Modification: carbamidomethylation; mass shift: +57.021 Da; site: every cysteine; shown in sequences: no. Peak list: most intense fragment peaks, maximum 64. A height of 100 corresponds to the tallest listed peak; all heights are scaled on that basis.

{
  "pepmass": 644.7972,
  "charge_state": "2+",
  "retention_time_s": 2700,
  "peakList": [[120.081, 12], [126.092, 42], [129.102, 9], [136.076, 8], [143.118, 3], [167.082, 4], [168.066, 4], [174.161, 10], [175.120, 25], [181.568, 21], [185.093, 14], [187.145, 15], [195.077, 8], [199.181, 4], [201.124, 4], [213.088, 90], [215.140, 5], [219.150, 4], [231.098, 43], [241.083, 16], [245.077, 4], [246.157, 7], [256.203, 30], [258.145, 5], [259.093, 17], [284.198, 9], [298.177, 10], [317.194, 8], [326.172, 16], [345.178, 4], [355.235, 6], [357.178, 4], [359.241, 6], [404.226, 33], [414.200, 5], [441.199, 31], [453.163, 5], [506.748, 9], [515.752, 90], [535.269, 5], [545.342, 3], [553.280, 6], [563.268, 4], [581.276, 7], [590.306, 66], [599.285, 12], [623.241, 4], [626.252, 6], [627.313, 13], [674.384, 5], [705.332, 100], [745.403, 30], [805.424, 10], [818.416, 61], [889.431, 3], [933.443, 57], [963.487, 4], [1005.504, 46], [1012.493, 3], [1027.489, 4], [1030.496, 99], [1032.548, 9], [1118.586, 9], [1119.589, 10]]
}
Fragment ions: 175.120 is y1+, 246.157 is y2+, 317.194 is y3+, 404.226 is y4+, 590.306 is y5+, 705.332 is y6+, 818.416 is y7+, 933.443 is y8+, 1030.496 is y9+, 515.752 is y9++, 259.093 is b2+, 1012.493 is y9-H2O+, 506.748 is y9-H2O++, 241.083 is b2-H2O+, 453.163 is b4-H2O+, 231.098 is a2+, 185.093 is internal PD-CO, 213.088 is internal PD, 326.172 is internal PDI, 441.199 is internal PDID
Assignment: EEPDIDWSAAR
Confidence: firm, 99%
Other candidates: none in contention
Modified residues: none
Formula: C55H81N15O21
Monoisotopic mass: 1287.5731 Da
Explained intensity: 65%
Bond coverage: 9 of 10
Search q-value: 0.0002
Protein: Eukaryotic translation initiation factor 4B (TIF3, P34167)
Taxon: Saccharomyces cerevisiae

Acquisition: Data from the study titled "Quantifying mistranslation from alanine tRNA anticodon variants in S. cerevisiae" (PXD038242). The material is from Saccharomyces cerevisiae. The sample: material: cells; medium: medium lacking leucine and uracil. The protein sample was treated with trypsin for digestion. Mass spectrometer Orbitrap Eclipse, fragmentation HCD.